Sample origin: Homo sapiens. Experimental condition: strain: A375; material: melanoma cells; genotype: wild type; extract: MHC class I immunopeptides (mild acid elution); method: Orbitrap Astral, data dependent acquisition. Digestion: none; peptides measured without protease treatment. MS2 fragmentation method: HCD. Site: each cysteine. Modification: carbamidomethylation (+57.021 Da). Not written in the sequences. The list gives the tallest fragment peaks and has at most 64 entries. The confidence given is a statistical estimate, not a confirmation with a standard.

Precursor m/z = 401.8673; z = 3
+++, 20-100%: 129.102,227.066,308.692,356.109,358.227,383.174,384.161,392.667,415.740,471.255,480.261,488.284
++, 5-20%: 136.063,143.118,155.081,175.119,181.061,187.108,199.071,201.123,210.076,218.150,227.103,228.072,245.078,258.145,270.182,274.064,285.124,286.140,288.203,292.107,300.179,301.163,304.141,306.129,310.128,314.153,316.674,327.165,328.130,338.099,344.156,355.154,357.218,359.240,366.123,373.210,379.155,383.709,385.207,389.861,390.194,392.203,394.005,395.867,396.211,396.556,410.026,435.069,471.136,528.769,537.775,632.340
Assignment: EDEDVKEAIR
Estimated probability: 99%
Other candidates: n/a
Modified residues: none
Formula: C49H82N14O21
Calculated monoisotopic mass: 1202.5779 Da
Intensity explained: 35%
Bond coverage: 9 of 9
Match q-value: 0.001
Source protein: Cytochrome b-c1 complex subunit 7 (UQCRB, P14927)
Residues: 40-49
Organism: Homo sapiens
Measured neutral mass: 1202.580 Da
Fragment ions: 175.119 is y1, 227.066 is b2-H2O, 245.078 is b2, 288.203 is y2, 300.179 is y5-NH3++, 308.692 is y5++, 356.109 is b3-H2O, 358.227 is y6++, 359.240 is y3, 395.867 is precursor-H2O+++, 415.740 is y7++, 471.136 is b4-H2O, 471.255 is y4-NH3, 480.261 is y8++, 488.284 is y4, 528.769 is y9-H2O++, 537.775 is y9++